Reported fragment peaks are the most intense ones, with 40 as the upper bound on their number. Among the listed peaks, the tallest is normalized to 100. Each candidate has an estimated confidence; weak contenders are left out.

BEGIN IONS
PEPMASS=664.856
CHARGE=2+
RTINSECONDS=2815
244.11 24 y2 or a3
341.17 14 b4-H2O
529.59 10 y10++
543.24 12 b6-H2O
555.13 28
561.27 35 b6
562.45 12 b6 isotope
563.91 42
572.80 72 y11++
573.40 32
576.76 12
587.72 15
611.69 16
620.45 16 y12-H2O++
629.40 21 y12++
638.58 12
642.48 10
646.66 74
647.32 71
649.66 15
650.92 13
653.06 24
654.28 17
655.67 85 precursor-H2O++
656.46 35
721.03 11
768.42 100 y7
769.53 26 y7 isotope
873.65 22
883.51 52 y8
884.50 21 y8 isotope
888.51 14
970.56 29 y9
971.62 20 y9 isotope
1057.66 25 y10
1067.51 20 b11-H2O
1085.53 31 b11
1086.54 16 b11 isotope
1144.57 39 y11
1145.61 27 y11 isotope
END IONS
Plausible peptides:
#1 ALSSSDPINSLPK (confidence 99%)
Modified residues: none
Elemental formula: C57H97N15O21
Explained intensity: 61%
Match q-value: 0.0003
Residues whose order the peaks leave open: P7-L11, P12-K13

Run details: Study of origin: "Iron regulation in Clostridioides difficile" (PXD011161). Origin (species): Clostridioides difficile 050-P50-2011. The sample: material: cells (cytoplasmic proteome); genotype: wild type; treatment: low iron; dose: 0.2 µM iron; time: exponential growth phase; medium: Clostridium difficile minimal medium (CDMM). The peptides come from proteins digested with trypsin. The instrument was LTQ Orbitrap Elite, and the fragmentation method was CID. Fragments were measured at unit resolution, so match them within 0.5 m/z.